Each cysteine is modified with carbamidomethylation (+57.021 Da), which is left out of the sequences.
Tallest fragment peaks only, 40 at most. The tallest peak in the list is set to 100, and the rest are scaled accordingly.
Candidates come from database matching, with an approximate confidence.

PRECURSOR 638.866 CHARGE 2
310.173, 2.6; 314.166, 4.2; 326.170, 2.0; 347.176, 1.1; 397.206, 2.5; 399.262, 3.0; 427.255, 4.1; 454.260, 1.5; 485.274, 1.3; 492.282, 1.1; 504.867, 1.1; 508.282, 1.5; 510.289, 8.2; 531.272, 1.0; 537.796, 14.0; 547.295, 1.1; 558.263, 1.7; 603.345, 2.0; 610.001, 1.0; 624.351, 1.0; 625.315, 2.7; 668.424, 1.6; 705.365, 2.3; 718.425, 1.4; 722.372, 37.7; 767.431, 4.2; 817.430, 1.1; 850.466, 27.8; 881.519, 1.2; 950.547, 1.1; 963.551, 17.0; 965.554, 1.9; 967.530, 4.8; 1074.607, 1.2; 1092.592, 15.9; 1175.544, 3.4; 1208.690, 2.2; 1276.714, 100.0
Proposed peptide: ALEIKPDISYK
Confidence: very strong
Chemical formula: C59H97N13O18
Intensity explained: 90%
Cleavages seen: 9 of 10
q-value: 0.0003
Protein match: Glucosamine-6-phosphate deaminase (nagB, A0A1M5IBR7)
Location: 28-38
Protein's organism: Flavobacterium johnsoniae
Neutral mass: 1275.717 Da
Order not fixed by the main ion series: Y10-K11
Labelled peaks:
310.173, 2.6 <y2>; 314.166, 4.2 <b3>; 326.170, 2.0 <int PDI>; 347.176, 1.1 <?>; 397.206, 2.5 <y3>; 399.262, 3.0 <a4>; 427.255, 4.1 <b4>; 454.260, 1.5 <?>; 485.274, 1.3 <?>; 492.282, 1.1 <y4-H2O>; 504.867, 1.1 <?>; 508.282, 1.5 <?>; 510.289, 8.2 <y4>; 531.272, 1.0 <?>; 537.796, 14.0 <y9-H2O 2+>; 547.295, 1.1 <?>; 558.263, 1.7 <?>; 603.345, 2.0 <y10 2+>; 610.001, 1.0 <?>; 624.351, 1.0 <?>; 625.315, 2.7 <y5>; 668.424, 1.6 <?>; 705.365, 2.3 <?>; 718.425, 1.4 <?>; 722.372, 37.7 <y6>; 767.431, 4.2 <b7>; 817.430, 1.1 <?>; 850.466, 27.8 <y7>; 881.519, 1.2 <?>; 950.547, 1.1 <?>; 963.551, 17.0 <y8>; 965.554, 1.9 <?>; 967.530, 4.8 <b9>; 1074.607, 1.2 <?>; 1092.592, 15.9 <y9>; 1175.544, 3.4 <?>; 1208.690, 2.2 <?>; 1276.714, 100.0 <parent>

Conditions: The biological source of the sample is Flavobacterium johnsoniae. The peptides result from digestion with trypsin. MS/MS acquired on timsTOF Pro.